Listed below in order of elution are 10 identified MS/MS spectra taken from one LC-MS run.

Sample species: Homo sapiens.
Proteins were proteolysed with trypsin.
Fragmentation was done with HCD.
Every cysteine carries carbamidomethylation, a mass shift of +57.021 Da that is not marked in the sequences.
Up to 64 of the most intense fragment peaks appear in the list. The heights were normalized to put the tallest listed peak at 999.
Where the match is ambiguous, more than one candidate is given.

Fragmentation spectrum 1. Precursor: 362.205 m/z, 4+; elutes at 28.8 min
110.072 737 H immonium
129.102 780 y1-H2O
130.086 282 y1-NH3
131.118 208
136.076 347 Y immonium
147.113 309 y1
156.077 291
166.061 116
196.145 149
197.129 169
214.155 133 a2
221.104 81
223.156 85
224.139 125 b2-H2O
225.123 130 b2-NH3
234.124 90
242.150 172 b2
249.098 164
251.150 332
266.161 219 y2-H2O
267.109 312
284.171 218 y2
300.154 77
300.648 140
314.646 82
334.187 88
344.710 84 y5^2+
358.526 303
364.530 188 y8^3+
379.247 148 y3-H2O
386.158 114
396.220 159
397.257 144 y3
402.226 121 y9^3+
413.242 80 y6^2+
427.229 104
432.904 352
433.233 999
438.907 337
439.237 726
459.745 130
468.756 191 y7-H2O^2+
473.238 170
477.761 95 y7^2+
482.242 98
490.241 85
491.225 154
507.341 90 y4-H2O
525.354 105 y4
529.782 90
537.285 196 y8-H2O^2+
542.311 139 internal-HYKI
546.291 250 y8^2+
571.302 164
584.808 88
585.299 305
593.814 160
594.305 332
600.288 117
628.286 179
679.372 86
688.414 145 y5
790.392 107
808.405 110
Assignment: LQLHEHYKIHK - almost certain
Order taken from the database: L1-Q2

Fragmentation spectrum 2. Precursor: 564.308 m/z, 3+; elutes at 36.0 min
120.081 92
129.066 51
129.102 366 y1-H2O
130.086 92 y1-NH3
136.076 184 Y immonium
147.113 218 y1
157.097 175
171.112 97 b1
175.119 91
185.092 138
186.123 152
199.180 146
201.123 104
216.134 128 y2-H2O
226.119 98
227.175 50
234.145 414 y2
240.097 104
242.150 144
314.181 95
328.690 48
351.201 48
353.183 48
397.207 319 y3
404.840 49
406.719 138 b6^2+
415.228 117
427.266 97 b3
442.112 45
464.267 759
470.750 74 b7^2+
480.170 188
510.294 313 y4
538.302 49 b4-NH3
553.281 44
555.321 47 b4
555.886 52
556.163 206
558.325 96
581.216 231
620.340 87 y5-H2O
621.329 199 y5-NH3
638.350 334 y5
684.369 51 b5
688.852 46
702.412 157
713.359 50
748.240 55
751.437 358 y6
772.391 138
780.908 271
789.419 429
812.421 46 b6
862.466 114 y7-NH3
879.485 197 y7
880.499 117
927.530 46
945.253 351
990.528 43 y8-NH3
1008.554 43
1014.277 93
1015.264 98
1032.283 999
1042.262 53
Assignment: (ac)-KKQQEQQLQLYSK - almost certain
Order taken from the database: K2-Q3

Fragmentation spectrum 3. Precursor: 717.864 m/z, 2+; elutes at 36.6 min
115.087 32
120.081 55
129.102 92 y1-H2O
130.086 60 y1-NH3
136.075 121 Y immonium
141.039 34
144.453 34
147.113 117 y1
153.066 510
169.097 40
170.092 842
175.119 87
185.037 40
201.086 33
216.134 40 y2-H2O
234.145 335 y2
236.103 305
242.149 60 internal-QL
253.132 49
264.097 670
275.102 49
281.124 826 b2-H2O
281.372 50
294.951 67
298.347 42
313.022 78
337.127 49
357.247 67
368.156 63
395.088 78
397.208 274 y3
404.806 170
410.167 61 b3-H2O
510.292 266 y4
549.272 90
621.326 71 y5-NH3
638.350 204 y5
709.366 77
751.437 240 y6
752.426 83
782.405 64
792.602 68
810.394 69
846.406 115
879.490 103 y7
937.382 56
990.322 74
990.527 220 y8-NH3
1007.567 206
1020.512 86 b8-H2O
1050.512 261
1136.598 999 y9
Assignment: (ac)-QQEQQLQLYSK - almost certain
Order taken from the database: Q1-Q2, E3-Q4

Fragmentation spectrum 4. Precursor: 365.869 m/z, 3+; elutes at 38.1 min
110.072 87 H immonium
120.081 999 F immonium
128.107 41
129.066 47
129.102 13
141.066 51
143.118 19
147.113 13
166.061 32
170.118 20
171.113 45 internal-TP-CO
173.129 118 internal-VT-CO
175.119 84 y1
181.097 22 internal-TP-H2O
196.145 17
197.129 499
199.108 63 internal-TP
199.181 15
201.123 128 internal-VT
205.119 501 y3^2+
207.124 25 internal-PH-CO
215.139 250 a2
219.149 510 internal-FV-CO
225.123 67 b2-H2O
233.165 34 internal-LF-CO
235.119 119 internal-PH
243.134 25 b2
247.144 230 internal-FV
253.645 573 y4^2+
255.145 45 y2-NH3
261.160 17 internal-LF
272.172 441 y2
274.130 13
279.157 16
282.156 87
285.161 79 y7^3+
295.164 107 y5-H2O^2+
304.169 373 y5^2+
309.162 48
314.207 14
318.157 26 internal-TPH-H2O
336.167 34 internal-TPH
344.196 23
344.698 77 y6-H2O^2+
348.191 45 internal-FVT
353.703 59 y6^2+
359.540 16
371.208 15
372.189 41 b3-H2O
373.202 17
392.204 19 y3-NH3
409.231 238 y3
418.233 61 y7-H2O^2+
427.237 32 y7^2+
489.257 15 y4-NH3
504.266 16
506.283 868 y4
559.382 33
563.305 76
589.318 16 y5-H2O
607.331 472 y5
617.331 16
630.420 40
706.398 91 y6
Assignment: Q(deam)LFVTPHPR - almost certain
Order taken from the database: Q1-L2

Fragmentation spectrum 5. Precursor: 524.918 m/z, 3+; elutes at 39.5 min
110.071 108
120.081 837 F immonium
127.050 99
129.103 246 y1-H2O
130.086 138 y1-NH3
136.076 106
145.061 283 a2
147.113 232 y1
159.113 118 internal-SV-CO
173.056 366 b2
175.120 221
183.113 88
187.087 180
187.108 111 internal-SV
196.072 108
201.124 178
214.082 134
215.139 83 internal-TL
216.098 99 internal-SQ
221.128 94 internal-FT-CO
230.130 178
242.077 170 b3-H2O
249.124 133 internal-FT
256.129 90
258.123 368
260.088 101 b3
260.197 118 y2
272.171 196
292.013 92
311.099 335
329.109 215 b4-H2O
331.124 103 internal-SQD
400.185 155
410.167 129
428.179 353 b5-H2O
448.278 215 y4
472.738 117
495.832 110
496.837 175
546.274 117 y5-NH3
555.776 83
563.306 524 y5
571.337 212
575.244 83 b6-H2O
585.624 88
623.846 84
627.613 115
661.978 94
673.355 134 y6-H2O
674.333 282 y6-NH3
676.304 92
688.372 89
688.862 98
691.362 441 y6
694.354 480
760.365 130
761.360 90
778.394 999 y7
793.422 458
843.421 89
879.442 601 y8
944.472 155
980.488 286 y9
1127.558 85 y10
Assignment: N(deam)GSSVFTTSQDSTLK - almost certain
Order taken from the database: N1-G2, S4-V5, S12-T13

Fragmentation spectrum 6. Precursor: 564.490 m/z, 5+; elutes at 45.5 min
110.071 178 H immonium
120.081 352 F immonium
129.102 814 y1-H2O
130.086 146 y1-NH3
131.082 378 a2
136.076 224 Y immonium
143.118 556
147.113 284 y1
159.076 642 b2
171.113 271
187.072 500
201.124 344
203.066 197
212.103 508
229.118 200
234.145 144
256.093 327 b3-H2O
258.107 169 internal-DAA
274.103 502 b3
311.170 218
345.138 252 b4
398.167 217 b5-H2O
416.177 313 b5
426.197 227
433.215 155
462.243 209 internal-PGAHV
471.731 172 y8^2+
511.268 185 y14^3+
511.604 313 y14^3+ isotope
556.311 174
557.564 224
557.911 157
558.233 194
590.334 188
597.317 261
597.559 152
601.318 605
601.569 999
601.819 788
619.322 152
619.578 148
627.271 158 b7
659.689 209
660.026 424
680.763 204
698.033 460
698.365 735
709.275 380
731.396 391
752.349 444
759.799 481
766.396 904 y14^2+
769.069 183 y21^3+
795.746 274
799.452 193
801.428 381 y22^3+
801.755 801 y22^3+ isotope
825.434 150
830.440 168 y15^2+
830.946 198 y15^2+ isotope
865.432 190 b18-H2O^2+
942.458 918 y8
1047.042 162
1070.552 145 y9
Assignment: ASDAAPNLDGFVKPGAHVKPGETFTYK as its M+1 isotope - highly likely
Order taken from the database: A1-S2, L8-V12, P14-V18, P20-Y26

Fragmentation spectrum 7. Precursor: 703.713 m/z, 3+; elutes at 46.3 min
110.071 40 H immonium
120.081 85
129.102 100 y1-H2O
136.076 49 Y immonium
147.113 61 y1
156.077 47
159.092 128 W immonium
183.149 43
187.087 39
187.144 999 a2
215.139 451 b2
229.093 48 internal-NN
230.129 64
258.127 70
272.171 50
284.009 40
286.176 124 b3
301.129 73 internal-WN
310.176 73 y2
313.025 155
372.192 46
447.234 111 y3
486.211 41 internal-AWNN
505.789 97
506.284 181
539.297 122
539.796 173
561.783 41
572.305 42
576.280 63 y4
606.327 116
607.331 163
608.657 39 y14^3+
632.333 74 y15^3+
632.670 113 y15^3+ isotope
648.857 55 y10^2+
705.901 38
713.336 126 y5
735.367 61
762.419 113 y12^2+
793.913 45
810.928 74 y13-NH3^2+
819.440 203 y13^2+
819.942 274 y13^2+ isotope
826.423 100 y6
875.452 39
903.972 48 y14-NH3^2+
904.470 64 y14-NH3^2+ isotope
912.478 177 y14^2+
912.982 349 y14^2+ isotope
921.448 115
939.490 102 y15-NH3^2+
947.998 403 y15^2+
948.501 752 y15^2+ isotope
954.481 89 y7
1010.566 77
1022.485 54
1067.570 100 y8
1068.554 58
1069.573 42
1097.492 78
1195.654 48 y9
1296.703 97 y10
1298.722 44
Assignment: TLAWNNITKLQLHEHYK - almost certain
Order taken from the database: T1-L2, N6-I7

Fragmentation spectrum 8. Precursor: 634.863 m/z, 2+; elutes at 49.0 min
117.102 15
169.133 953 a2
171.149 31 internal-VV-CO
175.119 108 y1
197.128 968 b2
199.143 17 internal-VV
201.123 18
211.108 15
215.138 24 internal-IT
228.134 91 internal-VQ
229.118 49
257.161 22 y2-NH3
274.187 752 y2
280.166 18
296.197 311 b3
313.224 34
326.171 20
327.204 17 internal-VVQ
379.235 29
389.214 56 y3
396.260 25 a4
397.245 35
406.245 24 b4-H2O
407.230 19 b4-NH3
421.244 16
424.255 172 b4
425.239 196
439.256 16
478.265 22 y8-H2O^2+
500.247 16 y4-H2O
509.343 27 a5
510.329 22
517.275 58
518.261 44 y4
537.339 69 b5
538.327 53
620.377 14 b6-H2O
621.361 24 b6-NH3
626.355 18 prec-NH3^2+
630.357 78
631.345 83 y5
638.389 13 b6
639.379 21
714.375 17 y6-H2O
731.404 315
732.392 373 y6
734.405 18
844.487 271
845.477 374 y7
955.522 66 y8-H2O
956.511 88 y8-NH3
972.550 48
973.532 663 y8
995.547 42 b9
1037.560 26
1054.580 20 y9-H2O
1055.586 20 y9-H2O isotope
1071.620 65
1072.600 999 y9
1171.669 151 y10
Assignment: PVVQITLQ(deam)DVR - almost certain
Order taken from the database: none

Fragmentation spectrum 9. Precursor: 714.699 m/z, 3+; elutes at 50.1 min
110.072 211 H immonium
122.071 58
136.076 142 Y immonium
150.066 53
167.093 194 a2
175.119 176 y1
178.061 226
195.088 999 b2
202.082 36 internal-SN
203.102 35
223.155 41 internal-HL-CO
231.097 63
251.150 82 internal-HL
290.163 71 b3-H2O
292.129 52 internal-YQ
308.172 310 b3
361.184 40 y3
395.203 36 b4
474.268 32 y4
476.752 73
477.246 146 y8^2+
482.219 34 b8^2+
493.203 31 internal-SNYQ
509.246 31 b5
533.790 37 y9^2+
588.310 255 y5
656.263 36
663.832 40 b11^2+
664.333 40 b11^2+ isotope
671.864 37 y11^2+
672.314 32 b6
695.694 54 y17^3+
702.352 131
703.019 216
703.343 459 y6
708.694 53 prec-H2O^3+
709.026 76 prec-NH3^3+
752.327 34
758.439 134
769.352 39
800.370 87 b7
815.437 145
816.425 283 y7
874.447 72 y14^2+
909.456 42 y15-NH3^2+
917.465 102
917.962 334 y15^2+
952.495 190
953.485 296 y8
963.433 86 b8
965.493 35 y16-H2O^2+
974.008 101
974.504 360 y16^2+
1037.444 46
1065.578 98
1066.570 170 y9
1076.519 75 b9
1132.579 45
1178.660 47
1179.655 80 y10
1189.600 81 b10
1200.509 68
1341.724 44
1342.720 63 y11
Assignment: GHLSNYQYLLHLN(deam)NLADR - highly likely
Order taken from the database: A16-D17

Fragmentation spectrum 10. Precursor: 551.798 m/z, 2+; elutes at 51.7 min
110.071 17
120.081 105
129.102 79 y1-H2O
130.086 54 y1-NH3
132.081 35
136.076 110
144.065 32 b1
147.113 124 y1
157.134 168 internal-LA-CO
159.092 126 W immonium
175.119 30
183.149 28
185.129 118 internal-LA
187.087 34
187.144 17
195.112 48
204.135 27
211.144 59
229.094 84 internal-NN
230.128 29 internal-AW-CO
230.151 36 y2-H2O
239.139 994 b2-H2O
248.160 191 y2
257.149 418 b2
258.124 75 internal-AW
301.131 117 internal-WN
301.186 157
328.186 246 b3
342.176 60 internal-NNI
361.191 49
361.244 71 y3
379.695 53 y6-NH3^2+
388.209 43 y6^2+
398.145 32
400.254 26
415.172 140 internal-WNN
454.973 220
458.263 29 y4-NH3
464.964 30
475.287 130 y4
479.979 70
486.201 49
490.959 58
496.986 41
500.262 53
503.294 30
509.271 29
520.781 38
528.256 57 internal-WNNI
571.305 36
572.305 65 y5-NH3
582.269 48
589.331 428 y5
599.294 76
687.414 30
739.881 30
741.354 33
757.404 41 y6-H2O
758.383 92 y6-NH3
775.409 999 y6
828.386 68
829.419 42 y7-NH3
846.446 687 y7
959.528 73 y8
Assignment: (ac)-TLAWNNITK - almost certain
Order taken from the database: none